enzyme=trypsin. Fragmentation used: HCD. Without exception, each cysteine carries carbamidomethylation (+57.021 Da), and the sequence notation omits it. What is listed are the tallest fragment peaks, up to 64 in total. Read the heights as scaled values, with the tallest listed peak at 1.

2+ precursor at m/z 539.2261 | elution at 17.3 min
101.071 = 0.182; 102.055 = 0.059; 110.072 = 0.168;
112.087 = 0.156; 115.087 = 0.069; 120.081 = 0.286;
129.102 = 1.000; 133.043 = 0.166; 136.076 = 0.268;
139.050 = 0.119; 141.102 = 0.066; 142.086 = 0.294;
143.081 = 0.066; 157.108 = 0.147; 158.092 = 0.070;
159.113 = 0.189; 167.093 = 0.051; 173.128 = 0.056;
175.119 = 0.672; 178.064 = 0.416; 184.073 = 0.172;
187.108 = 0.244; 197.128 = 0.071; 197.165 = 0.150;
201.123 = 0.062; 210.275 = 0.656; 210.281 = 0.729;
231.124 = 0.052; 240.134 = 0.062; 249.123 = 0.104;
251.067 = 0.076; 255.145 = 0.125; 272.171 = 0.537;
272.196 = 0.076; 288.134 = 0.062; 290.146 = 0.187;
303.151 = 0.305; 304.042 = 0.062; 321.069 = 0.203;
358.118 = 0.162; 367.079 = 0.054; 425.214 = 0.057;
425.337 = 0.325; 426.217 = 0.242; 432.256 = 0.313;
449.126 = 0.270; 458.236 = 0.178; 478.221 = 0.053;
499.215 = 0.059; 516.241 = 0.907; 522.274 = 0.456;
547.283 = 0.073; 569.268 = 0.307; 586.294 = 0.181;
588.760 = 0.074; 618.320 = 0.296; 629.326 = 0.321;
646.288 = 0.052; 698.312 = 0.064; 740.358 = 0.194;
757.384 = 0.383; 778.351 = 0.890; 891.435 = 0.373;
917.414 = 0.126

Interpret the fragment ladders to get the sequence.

Precursor m/z 539.2261, charge 2+, neutral mass 1076.438 Da.

y ladder as read from the C-terminus, with water plus a proton (19.018) as the base:
y1 175.119: +156.101 = R
y2 290.146: +115.027 = D
y4 516.241: +226.095 = perhaps E + P (order unknown)
y5 629.326: +113.085 = L/I
y6 757.384: +128.058 = Q
y7 917.414: +160.030 = C(+57.02)
Step from the last y ion to MH+: 160.03 = C(+57.02)

b-ion ladder, read starting at the N-terminus, from a single proton (1.007):
b2 321.069: +320.062 = a mass that would fit C(+57.02) + C(+57.02)
b3 449.126: +128.057 = Q

From these steps alone: CCQL(226.095 Da)DR. Mass does not tell L from I, so L stands for either.

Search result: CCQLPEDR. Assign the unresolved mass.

- PE: calculated 226.095, observed 226.095
The peptide's calculated mass is 1076.438 Da.

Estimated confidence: 99%
Labelled peaks: 101.071: immonium Q | 102.055: immonium E | 112.087: immonium R-17 | 133.043: a(1) | 157.108: y(1)-18 | 158.092: y(1)-17 | 175.119: y(1) | 290.146: y(2) | 321.069: b(2) | 449.126: b(3) | 499.215: y(4)-17 | 516.241: y(4) | 629.326: y(5) | 740.358: y(6)-17 | 757.384: y(6) | 917.414: y(7)